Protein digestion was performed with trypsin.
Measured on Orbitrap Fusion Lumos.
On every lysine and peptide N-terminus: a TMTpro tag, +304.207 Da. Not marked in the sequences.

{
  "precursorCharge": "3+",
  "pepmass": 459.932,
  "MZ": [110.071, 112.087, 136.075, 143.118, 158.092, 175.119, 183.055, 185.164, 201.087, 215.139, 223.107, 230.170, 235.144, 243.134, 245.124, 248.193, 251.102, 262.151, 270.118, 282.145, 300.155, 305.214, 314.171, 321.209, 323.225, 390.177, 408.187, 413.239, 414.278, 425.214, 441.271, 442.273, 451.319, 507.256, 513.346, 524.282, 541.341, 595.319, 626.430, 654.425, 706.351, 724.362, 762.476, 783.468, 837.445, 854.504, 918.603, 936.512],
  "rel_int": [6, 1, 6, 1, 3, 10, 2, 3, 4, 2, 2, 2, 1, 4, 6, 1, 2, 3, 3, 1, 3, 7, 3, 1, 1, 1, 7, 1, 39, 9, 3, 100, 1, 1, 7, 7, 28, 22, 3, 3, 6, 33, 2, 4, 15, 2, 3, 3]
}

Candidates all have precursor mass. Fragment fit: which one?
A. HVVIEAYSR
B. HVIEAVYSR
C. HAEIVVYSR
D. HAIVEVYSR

HVIEAVYSR, choice B. Compare the matched b and y ions: 7 for A, 13 for B, 7 for C and 7 for D.

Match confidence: secure
Assigned peaks:
175.119: y1
262.151: y2
425.214: y3
524.282: y4
595.319: y5
724.362: y6
837.445: y7
936.512: y8
442.273: b1
541.341: b2
654.425: b3
783.468: b4
854.504: b5
158.092: y1-NH3
245.124: y2-NH3
408.187: y3-NH3
507.256: y4-NH3
706.351: y6-H2O
414.278: a1
513.346: a2
626.430: a3
201.087: EA internal
215.139: IE-CO internal
223.107: YS-CO internal
243.134: IE internal
251.102: YS internal
282.145: EAV-H2O internal
300.155: EAV internal
314.171: IEA internal
413.239: VIEA internal
110.071: imm H
112.087: imm R-NH3
136.075: imm Y
305.214: whole tag